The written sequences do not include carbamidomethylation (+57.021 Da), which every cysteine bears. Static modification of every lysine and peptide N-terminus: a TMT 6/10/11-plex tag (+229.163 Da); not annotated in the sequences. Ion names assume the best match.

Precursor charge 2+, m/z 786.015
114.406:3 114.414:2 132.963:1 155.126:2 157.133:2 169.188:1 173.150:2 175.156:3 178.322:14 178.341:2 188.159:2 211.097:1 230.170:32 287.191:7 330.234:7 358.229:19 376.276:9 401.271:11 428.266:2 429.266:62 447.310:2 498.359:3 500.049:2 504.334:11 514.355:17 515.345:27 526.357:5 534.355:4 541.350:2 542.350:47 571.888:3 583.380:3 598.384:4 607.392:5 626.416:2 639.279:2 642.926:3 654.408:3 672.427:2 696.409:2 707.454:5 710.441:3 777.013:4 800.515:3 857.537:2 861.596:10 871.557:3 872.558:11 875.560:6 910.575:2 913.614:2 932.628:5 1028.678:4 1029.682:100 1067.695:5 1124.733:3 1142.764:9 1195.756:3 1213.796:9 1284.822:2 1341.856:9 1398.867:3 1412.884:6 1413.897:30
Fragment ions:
376.276 y1
447.310 y2
504.334 y3
861.596 y4
932.628 y5
1029.682 y6
515.345 y6^2+
1142.764 y7
571.888 y7^2+
1213.796 y8
1284.822 y9
642.926 y9^2+
287.191 b1
358.229 b2
429.266 b3
542.350 b4
710.441 b6
1067.695 b7
534.355 b7^2+
1124.733 b8
1195.756 b9
598.384 b9^2+
330.234 a2
401.271 a3
514.355 a4
777.013 p-18^2+
526.357 int PAK
583.380 int PAKG
230.170 cleaved tag
Possible peptides:
1. GAAIPAKGAK (0.99)
Formula: C63[13C]12H130N15[15N]3O17; Calculated mass: 1570.0175 Da; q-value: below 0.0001; Protein's organism: Homo sapiens; Stretches of unproven order: none

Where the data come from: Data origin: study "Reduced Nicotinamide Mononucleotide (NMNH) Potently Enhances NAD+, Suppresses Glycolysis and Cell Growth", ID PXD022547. This one is from Homo sapiens. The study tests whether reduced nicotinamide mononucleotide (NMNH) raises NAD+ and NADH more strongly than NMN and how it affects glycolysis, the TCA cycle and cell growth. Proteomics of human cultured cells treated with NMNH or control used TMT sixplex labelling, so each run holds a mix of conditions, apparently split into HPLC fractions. Recorded for this sample: material: cultured cells. The peptides come from proteins digested with trypsin. MS2 spectra: HCD, acquired on Orbitrap Fusion Lumos.